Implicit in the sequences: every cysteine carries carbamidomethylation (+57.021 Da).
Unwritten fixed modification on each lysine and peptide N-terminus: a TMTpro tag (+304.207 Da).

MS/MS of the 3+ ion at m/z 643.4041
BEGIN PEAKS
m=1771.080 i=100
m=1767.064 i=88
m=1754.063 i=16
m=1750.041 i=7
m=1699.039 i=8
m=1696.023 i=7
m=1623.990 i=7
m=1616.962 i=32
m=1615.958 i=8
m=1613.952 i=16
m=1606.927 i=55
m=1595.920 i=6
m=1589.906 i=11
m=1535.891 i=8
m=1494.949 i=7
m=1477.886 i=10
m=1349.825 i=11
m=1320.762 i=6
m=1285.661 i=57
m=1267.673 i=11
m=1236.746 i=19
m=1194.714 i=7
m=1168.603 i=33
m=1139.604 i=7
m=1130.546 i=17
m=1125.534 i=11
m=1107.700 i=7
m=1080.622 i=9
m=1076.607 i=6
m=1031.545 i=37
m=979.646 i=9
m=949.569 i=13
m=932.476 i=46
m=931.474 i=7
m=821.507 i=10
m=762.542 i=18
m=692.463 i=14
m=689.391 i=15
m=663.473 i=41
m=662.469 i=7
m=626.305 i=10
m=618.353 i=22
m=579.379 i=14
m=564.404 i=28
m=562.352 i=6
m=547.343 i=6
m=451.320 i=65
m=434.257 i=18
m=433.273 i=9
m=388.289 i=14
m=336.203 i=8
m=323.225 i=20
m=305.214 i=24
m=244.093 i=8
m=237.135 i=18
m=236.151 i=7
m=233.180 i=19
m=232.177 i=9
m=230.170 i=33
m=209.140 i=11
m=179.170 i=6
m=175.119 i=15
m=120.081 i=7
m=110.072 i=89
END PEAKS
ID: ELKQELQK
Assignment confidence: very high, 99%
Modifications: only the fixed ones
Calculated mass: 1927.1924 Da
Cleavages seen: 7 of 7
Source protein: CAP-Gly domain-containing linker protein 1 isoform X1 (CLIP1, A0A9F5INY3)
Residues: 1051-1058
Protein's organism: Python bivittatus
Neutral mass: 1927.190 Da
Interpreted peaks: 305.214: whole tag, 434.257: b1, 451.320: y1, 547.343: b2, 562.352: y2-NH3, 579.379: y2, 692.463: y3, 821.507: y4, 949.569: y5, 979.646: b3, 1107.700: b4, 1236.746: b5, 1349.825: b6, 1477.886: b7, 1494.949: y7

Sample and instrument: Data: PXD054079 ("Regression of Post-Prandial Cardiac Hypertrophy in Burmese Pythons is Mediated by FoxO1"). Sample: Python bivittatus. Sample details: material: heart ventricle tissue; mixed: pooled feeding timepoints (TMT multiplex). Digest: trypsin. The instrument in this experiment was Q Exactive HF-X. These are deconvoluted peaks, so an ion of higher charge, the precursor included, can appear at its 1+ m/z.